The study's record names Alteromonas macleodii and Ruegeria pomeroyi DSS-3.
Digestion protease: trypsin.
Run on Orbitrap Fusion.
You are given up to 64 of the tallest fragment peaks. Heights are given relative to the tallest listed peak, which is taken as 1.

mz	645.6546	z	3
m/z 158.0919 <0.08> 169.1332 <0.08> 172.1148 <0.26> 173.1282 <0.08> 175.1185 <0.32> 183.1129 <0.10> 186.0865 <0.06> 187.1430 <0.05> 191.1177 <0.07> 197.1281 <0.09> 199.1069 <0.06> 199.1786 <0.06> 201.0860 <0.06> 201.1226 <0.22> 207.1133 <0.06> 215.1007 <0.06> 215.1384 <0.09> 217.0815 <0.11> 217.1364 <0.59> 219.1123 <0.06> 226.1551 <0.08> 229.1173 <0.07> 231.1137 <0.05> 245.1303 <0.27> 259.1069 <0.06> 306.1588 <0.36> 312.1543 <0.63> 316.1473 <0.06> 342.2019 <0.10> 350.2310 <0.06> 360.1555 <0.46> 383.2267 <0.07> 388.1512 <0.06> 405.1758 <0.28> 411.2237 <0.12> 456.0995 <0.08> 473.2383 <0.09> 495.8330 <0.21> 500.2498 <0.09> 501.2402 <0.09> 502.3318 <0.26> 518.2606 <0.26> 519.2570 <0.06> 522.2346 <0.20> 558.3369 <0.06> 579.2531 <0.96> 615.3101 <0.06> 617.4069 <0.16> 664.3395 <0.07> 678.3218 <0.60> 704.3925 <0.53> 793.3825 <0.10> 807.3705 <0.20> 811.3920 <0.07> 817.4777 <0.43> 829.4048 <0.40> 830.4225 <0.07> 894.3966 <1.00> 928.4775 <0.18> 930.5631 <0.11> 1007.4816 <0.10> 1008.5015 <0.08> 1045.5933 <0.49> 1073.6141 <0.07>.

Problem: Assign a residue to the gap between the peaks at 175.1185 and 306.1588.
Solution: Here the gap is 131.0403, a match for methionine (M) with its residue mass of 131.0405.

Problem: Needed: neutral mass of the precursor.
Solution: Evaluating 3 × (m/z − 1.00728) gives 1933.942 Da.

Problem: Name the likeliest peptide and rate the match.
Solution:
1. QFELPVDVISEVGSEMR	0.99

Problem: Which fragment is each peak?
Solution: y1 at 175.1185; y2 at 306.1588; y4 at 522.2346; y5 at 579.2531; y6 at 678.3218; y7 at 807.3705; y8 at 894.3966; y9 at 1007.4816; y15²⁺ at 830.4225; b3 at 405.1758; b4 at 518.2606; b5 at 615.3101; b7 at 829.4048; b8 at 928.4775; y1-NH3 at 158.0919; b2-NH3 at 259.1069; b3-NH3 at 388.1512; b4-H2O at 500.2498; b7-H2O at 811.3920; int(PV-CO) at 169.1332; int(IS-CO) at 173.1282; int(IS-H2O) at 183.1129; int(PV) at 197.1281; int(IS) at 201.1226; int(VD) at 215.1007; int(SE) at 217.0815; int(EV) at 229.1173; int(PVD) at 312.1543; int(SEV) at 316.1473; int(PVDV) at 411.2237

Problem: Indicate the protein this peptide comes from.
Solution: Glutamine--fructose-6-phosphate aminotransferase [isomerizing] (glmS, Q5LL87, Ruegeria pomeroyi), residues 316 to 332.

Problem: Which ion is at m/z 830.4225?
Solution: Peak m/z 830.4225 -> y15²⁺: the last 15 residues (ELPVDVISEVGSEMR), charge 2+.

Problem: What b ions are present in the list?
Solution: b3, b4, b5, b7 and b8.

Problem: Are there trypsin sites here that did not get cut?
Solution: It has none.